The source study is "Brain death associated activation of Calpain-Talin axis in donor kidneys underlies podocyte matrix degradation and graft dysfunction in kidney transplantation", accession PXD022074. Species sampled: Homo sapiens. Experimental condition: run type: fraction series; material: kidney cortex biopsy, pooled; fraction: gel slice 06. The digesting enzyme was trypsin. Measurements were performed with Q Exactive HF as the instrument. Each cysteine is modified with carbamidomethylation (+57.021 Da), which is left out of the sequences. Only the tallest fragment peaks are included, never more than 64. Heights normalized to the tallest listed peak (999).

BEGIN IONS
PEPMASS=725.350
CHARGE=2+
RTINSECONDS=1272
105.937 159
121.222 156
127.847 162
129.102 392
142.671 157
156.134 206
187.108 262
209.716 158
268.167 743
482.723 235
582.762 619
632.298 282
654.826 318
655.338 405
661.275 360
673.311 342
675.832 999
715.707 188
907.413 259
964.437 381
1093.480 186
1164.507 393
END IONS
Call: VSVAEGPHHAGCTK 90%
Calculated monoisotopic mass: 1448.6830 Da | Intensity explained: 56% | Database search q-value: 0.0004 | Protein's organism: Homo sapiens | Observed mass: 1448.685 Da
Assigned peaks: [(268.167, "b3-18"), (582.762, "y11^2"), (1164.507, "y11"), (129.102, "y1-18"), (964.437, "y9"), (673.311, "y6"), (632.298, "y12^2"), (187.108, "b2"), (907.413, "y8"), (482.723, "y9^2"), (1093.480, "y10")]